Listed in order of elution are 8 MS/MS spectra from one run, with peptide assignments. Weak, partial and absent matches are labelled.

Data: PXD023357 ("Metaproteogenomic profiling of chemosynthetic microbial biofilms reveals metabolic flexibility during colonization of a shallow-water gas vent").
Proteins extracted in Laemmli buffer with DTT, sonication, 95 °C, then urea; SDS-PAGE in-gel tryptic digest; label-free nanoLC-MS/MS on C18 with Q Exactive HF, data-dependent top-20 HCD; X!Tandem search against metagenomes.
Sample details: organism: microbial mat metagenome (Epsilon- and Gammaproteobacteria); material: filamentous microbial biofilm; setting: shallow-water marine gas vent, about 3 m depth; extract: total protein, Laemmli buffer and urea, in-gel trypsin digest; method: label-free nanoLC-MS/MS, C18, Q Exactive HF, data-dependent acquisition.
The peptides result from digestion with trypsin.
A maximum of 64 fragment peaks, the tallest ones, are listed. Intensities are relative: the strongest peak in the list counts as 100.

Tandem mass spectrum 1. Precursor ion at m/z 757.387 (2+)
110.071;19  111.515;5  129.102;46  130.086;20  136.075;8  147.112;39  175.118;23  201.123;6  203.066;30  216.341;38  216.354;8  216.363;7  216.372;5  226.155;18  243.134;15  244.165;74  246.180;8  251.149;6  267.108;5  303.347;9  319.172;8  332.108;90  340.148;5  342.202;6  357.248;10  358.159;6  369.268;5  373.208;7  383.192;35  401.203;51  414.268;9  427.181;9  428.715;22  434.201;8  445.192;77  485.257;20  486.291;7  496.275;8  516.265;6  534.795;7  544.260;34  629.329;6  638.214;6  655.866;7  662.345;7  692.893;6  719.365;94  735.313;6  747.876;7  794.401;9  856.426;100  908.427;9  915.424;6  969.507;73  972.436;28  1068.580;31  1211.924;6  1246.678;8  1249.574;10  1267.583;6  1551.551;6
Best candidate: SDELVLHGGGNTSVK as its M+1 isotope
Confidence: 0.99
Fragment annotation:
y_9	856.426
y_8	719.365
b_3	332.108
b_4	445.192
y_10	969.507
y_1-H2O	129.102
y_1	147.112
b_5	544.260
y_11	1068.580
b_2	203.066
y_9++	428.715
y_1-NH3	130.086
y_10++	485.257
imm H	110.071
int EL	243.134
b_13-H2O	1249.574
b_7	794.401
b_4-H2O	427.181
y_2	246.180
y_11++	534.795
y_7	662.345
prec-H2O++	747.876
b_13	1267.583
a_5	516.265
int LH	251.149
int DEL	358.159
int ELV	342.202
int DEL-H2O	340.148

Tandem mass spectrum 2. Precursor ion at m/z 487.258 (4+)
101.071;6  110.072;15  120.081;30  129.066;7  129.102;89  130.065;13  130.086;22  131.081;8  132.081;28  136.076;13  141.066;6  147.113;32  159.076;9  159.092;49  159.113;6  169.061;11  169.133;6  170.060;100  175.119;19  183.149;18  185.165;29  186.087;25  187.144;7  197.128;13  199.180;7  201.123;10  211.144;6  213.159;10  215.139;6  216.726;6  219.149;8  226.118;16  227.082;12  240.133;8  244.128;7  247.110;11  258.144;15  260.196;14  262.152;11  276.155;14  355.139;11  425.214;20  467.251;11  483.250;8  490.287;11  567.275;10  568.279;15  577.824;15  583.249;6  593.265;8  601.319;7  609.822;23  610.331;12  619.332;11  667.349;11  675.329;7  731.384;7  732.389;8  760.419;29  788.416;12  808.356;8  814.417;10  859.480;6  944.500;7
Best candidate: WGQLDKPVNM[Oxidation]K[Methyl]ETIEK
Confidence: 0.35
Fragment annotation:
y_1-H2O	129.102
imm W	159.092
y_1	147.113
y_10++	609.822
y_1-NH3	130.086
y_10-CH4SO++	577.824
y_2-H2O	258.144
y_2	276.155
b_3-NH3	355.139
y_5	619.332
y_4	490.287
y_5-H2O	601.319
y_12++	731.384
b_5-NH3	583.249
imm Q	101.071

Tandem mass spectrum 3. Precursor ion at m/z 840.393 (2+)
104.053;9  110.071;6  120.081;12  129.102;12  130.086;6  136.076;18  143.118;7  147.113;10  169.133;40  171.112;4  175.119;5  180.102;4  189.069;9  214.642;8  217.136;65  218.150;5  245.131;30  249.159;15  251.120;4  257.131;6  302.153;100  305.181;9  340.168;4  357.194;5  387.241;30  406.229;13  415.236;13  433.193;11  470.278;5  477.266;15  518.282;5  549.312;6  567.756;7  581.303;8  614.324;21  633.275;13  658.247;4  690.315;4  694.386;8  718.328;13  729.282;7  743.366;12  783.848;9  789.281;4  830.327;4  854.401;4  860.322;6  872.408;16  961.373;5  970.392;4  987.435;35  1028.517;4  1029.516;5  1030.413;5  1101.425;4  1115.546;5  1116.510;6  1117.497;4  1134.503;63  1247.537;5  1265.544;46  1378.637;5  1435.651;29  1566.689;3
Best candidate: unassigned

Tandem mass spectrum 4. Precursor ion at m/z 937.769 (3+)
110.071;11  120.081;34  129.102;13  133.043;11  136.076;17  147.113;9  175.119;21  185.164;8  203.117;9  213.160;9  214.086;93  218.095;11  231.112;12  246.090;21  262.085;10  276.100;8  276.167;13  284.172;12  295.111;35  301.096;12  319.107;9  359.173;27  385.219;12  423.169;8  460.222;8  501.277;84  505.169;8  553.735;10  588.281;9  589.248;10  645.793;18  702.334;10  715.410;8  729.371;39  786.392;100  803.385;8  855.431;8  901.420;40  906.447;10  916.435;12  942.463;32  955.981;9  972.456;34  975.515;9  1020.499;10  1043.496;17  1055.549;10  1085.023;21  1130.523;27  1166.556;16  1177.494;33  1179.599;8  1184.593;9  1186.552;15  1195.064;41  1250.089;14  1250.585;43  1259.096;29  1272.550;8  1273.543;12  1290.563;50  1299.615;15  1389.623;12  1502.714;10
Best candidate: unknown

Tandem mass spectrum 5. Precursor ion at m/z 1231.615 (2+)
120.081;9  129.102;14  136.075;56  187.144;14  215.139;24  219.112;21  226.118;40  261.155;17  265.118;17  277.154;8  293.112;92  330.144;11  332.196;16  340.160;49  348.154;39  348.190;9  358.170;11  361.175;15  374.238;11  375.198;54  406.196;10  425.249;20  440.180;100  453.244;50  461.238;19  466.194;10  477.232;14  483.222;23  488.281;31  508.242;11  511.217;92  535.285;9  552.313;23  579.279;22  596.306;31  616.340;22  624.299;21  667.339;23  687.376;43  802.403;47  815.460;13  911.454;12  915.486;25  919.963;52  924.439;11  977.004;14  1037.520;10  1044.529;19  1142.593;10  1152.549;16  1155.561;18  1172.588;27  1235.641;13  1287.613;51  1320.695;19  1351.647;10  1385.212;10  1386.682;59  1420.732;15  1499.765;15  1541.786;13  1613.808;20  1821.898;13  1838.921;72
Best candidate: not identified

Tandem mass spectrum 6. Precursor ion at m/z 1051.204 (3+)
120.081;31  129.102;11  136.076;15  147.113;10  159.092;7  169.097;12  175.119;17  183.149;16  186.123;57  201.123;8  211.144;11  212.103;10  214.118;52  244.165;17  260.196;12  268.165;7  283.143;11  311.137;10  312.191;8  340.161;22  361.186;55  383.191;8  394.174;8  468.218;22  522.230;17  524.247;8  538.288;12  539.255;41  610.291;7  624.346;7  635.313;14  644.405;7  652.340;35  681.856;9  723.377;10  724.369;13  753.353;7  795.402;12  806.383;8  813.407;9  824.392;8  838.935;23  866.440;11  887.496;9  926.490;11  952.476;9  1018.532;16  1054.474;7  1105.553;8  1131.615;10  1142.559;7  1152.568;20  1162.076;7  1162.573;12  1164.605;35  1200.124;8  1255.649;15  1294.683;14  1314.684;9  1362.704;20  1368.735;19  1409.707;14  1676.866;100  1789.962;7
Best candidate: no reliable match

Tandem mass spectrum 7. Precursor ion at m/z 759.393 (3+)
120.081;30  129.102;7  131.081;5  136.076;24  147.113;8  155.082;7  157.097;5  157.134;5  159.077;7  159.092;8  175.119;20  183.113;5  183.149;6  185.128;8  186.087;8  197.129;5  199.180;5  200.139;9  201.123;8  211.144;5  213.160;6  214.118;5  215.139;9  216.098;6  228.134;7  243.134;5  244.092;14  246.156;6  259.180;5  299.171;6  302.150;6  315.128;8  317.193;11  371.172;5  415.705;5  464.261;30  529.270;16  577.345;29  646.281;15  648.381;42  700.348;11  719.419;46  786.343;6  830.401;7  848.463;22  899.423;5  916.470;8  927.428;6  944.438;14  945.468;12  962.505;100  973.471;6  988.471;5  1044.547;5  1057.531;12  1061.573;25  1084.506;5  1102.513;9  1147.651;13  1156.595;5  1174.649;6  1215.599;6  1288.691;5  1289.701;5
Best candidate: unidentified

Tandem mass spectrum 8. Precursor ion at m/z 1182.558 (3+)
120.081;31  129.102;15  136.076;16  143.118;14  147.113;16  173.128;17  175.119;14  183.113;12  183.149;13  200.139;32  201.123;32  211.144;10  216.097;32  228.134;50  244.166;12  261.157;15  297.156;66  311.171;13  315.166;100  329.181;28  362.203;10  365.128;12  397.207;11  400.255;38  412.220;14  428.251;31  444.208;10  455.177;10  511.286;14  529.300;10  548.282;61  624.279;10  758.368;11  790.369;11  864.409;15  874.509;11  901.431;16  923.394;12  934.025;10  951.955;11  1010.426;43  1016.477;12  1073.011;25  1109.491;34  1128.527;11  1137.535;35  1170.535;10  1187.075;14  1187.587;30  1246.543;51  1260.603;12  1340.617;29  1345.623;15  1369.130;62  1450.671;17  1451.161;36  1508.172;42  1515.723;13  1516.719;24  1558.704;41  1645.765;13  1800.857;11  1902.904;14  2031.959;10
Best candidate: VSNLTDYGC[Carbamidomethyl]FVEIEDGVEGLVHVSEMDWTNK as its M+3 isotope
Confidence: 0.85
Fragment annotation:
int SNL	315.166
int SNL-H2O	297.156
y_4	548.282
y_10	1246.543
b_9	1010.426
y_9	1109.491
imm F	120.081
int NLT	329.181
y_13 isotope	1516.719
y_1	147.113
imm Y	136.076
y_2	261.157
y_11	1345.623
y_1-H2O	129.102
y_13	1515.723
int NLT-H2O	311.171
int GC[Carbamidomethyl]F	365.128
y_7	923.394
b_4-NH3	397.207
y_16	1800.857
y_13++	758.368
int NLTD	444.208
y_3	362.203